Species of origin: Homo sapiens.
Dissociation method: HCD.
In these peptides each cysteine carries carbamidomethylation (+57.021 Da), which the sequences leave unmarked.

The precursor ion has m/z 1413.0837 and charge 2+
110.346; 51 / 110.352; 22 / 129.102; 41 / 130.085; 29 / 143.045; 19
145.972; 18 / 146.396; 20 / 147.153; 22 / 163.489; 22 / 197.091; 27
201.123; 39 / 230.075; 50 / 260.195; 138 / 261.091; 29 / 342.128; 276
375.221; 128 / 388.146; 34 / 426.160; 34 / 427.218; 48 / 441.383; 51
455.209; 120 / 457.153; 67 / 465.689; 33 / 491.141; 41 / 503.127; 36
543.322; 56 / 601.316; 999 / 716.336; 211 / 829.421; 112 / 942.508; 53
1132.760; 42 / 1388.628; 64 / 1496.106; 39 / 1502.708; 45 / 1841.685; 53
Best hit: SANDMEDDSMDLIDSDELLDPEDLK, probability 0.90
Modified residues: none | Elemental formula: C114H181N27O52S2 | Bond coverage: 8 of 24 | Source protein: Anamorsin (CIAPIN1, Q6FI81) | Residues: 201-225 | Neutral mass: 2824.153 Da
Peak identities: y2 at 260.195 | y3 at 375.221 | y5 at 601.316 | y6 at 716.336 | y7 at 829.421 | y8 at 942.508 | y12 at 1388.628 | b4 at 388.146 | y1-H2O at 129.102 | y1-NH3 at 130.085 | int. ND at 230.075 | int. ME at 261.091 | int. DPE at 342.128 | int. LDPE at 455.209 | int. DPED at 457.153 | int. DMED at 491.141